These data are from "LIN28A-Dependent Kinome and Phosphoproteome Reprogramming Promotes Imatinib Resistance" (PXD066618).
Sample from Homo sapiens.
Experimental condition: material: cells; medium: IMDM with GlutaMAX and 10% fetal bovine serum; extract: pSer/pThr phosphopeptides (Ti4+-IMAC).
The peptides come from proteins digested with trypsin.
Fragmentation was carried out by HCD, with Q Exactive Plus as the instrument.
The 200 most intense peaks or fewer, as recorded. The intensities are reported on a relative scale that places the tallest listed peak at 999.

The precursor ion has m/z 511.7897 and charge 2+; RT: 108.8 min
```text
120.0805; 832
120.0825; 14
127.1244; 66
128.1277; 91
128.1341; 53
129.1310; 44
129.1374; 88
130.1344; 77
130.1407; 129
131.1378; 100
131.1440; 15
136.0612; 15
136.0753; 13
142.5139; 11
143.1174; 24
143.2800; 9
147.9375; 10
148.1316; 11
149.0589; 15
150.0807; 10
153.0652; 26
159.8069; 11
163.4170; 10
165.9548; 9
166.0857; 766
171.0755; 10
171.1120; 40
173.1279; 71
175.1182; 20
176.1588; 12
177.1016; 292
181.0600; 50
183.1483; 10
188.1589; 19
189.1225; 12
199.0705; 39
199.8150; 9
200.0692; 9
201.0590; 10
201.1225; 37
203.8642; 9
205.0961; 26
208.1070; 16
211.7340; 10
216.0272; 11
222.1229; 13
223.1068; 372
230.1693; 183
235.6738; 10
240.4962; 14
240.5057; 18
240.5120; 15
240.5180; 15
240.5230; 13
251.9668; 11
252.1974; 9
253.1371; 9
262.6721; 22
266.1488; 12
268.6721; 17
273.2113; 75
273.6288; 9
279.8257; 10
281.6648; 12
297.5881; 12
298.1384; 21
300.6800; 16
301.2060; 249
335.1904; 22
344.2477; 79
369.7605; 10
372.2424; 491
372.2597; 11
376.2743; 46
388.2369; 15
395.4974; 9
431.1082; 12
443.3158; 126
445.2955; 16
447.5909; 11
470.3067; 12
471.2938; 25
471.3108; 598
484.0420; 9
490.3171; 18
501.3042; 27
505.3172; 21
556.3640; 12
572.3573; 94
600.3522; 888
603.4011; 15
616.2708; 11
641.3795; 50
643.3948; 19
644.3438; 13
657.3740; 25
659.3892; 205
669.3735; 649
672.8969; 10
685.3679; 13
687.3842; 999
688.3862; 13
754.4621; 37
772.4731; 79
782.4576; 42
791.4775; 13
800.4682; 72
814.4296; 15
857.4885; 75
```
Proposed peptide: [TMT6plex]-AAVESLGF
Confidence in the match: secure
Other contenders: none close
Monoisotopic mass: 1021.5647 Da
Error: +0.1 ppm
Bond coverage: 7 of 7
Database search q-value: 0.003
Precursor neutral mass: 1021.565 Da
Termini: one end was not made by the enzyme
Stretches of unproven order: none
What each peak is:
* 120.0805 = imm(F)
* 127.1244 = tag reporter
* 128.1277 = tag reporter
* 128.1341 = tag reporter
* 129.1310 = tag reporter
* 129.1374 = tag reporter
* 130.1344 = tag reporter
* 130.1407 = tag reporter
* 131.1378 = tag reporter
* 131.1440 = tag reporter
* 143.1174 = int(AV-CO)
* 166.0857 = y1
* 171.1120 = int(AV)
* 173.1279 = int(SL-CO)
* 201.1225 = int(SL)
* 205.0961 = y2-H2O
* 223.1068 = y2
* 230.1693 = cleaved tag
* 273.2113 = a1
* 301.2060 = b1
* 344.2477 = a2
* 372.2424 = b2
* 443.3158 = a3
* 471.3108 = b3
* 572.3573 = a4
* 600.3522 = b4
* 659.3892 = a5
* 669.3735 = b5-H2O
* 687.3842 = b5
* 688.3862 = b5 iso1
* 772.4731 = a6
* 782.4576 = b6-H2O
* 800.4682 = b6
* 857.4885 = b7